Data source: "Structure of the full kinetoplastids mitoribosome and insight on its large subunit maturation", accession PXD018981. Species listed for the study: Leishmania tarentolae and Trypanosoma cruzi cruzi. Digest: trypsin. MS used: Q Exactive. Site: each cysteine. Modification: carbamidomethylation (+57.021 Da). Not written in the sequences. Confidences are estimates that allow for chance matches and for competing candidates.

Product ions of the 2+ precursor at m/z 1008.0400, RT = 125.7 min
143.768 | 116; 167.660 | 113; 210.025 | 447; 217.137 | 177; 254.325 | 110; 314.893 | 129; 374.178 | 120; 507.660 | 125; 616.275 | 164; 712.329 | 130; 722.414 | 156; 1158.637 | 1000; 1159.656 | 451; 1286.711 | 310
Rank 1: MIEQNIQPLPETYVALR
Estimated probability: 0.90
Calculated monoisotopic mass: 2014.0557 Da
Matched intensity: 58%
Species: Leishmania tarentolae
Precursor neutral mass: 2014.065 Da
Order taken from the database: M1-E3, Q4-N5, P8-E11, T12-R17
Peak annotations: a2 (217.137); b3 (374.178); b5 (616.275); b6-NH3 (712.329); y6 (722.414); y10 (1158.637); y11 (1286.711)